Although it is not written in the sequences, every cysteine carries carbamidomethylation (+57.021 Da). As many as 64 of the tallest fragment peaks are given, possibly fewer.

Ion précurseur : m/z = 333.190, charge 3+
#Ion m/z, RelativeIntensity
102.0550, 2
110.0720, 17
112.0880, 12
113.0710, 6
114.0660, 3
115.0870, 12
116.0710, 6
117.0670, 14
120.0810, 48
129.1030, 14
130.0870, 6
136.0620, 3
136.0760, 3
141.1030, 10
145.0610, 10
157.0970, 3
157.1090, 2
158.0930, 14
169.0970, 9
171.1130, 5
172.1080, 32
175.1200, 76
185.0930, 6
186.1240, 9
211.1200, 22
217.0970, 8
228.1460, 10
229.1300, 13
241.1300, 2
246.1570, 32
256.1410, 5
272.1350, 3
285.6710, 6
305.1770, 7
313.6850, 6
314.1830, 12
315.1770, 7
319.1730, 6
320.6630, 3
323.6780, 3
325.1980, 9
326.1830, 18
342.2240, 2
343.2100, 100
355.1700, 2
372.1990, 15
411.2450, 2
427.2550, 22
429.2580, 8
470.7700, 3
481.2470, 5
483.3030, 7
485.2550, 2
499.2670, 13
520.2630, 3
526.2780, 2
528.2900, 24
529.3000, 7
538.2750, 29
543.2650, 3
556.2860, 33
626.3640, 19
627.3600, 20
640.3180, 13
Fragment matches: 112.0880 = immonium R-NH3, 117.0670 = a2, 141.1030 = int. PA-CO, 145.0610 = b2, 157.0970 = int. PS-CO, 157.1090 = y1-H2O, 158.0930 = y1-NH3, 169.0970 = int. PA, 172.1080 = y3²⁺, 175.1200 = y1, 185.0930 = int. PS, 228.1460 = y2-H2O, 229.1300 = y2-NH3, 246.1570 = y2, 313.6850 = y6²⁺, 314.1830 = y9³⁺, 315.1770 = int. SAR, 319.1730 = b7-H2O²⁺, 325.1980 = y3-H2O, 326.1830 = y3-NH3, 343.2100 = y3, 355.1700 = b4-NH3, 372.1990 = b4, 427.2550 = y8²⁺, 470.7700 = y9²⁺, 528.2900 = a6, 538.2750 = b6-H2O, 556.2860 = b6, 626.3640 = y6
What it could be:
1. GSARPSVPAR: almost certain
Mods: none; Molecular formula: C41H72N16O13; Calculated mass: 996.5465 Da; Explained intensity: 66%; Backbone bonds with an ion: 7 of 9; Source protein: CHCH domain-containing protein (NCU16329, V5IQH8); Species: Neurospora crassa

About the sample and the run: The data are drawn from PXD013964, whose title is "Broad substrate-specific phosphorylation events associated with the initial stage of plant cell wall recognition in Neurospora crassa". Source species: Neurospora crassa. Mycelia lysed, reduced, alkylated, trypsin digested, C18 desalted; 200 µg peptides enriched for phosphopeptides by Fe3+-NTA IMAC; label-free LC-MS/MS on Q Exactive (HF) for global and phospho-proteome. Sample details: strain: FGSC 2489; genotype: wild type; medium: Vogel's salts, pre-grown on 2% sucrose; treatment: D-xylose; dose: 2 mM; time: 2 minute. Digestion was done with trypsin.